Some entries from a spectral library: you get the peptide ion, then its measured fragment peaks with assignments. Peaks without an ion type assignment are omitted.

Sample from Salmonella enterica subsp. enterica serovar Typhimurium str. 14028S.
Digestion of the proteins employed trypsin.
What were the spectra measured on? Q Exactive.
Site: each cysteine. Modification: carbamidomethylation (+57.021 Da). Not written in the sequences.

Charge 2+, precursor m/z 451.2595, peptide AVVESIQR
731.405, 100 y6
632.337, 70 y5
503.295, 57 y4
143.118, 56 a2
72.082, 44 immonium V
171.113, 36 b2
229.119, 11 int. VE
201.124, 10 int. SI
614.324, 8 y5-H2O
175.119, 7 y1
86.097, 6 immonium L/I
416.263, 5 y3
270.182, 4 b3
286.151, 3 y2-NH3
303.178, 3 y2
171.150, 3 int. VV-CO
714.381, 2 y6-NH3
357.202, 2 y6-H2O^2
199.144, 2 int. VV
101.072, 2 immonium Q
486.269, 2 y4-NH3
102.056, 2 immonium E
316.150, 2 int. VES
399.236, 1 y3-NH3
Confidence in the match: 99%